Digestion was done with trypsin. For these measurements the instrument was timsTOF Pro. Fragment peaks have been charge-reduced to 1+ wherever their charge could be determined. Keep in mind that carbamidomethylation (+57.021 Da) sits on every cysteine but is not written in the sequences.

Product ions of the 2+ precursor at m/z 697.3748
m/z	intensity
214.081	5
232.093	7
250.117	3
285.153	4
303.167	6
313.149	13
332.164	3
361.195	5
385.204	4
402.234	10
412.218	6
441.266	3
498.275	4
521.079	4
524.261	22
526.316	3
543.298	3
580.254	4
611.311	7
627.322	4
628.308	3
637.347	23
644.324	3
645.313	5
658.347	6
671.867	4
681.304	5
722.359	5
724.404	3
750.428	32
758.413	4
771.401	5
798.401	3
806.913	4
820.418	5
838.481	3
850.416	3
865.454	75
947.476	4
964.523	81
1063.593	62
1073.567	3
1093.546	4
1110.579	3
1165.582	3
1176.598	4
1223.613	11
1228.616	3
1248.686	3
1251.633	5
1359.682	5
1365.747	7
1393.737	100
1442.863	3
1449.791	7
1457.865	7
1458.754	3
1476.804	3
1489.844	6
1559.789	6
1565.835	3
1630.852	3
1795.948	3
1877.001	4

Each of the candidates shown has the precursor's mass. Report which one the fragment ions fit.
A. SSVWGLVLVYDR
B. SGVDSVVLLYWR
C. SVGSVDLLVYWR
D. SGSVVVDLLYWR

Option D: SGSVVVDLLYWR. Ion types: b and y; matched: 0 for A, 5 for B, 5 for C and 9 for D.

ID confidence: 0.99
Fragment ions: precursor = 1393.737, y7 = 964.523, y6 = 865.454, y8 = 1063.593, y5 = 750.428, y4 = 637.347, y3 = 524.261, b4-H2O = 313.149, b3 = 232.093, b5-H2O = 412.218, y2 = 361.195, b3-H2O = 214.081, b7 = 644.324, internal VDLL = 441.266